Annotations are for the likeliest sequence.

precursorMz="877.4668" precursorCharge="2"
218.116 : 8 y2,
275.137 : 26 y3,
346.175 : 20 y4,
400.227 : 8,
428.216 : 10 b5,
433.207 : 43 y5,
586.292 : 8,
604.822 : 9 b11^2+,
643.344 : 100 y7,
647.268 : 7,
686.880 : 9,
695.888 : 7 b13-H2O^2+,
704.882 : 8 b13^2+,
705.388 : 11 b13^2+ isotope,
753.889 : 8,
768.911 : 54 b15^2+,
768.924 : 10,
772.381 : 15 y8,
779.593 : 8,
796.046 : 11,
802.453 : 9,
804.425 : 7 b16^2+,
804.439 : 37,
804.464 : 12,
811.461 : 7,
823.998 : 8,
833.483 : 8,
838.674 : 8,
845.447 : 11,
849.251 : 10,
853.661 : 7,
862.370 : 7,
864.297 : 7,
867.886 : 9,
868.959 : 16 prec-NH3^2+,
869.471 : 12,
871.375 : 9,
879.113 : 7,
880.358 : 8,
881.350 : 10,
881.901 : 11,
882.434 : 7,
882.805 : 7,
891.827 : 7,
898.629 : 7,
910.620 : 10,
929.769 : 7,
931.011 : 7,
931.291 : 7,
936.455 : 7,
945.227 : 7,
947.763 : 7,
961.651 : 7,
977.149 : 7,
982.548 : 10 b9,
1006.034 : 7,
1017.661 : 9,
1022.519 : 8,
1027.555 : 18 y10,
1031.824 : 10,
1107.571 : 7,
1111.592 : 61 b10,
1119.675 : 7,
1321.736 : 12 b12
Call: AEGGLWLRVEPLSAGAQ
Match probability: 0.99
PTMs: none
Formula: C78H124N22O24
Explained intensity: 51%
From protein: Cytochrome P450 CYP4F13 (Cyp4f13, Q99N19)
Residues: 507-523
Species: Mus musculus

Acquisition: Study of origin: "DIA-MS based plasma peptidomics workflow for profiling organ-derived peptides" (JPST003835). Species sampled: Mus musculus. Sample details: material: liver; extract: endogenous peptide extract. Protease digestion: not performed. The peptides were measured on timsTOF HT.